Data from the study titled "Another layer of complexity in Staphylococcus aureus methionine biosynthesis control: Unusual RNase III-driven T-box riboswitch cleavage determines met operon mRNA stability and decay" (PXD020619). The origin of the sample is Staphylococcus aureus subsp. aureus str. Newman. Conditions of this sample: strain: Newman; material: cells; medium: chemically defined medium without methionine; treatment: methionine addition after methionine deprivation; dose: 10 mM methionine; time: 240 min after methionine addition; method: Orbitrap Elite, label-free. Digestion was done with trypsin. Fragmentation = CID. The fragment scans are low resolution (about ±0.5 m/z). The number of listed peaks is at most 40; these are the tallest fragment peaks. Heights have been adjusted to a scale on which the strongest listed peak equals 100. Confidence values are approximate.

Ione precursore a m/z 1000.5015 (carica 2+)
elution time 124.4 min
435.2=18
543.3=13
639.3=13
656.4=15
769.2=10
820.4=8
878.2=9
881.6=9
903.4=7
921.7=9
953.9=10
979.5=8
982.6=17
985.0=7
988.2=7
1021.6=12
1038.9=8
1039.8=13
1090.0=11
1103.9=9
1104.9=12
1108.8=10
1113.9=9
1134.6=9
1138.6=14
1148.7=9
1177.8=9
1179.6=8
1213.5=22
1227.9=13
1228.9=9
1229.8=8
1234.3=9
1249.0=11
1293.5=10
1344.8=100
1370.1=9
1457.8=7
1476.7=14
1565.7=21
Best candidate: [+57.0215]-ADIDALPILEENDVPYR, 35% or another sequence or form, 65%
What each peak is:
ion	m/z
y3	435.2
b5	543.3
b6	656.4
b9	979.5
y8	1021.6
y9	1134.6
y11	1344.8
y12	1457.8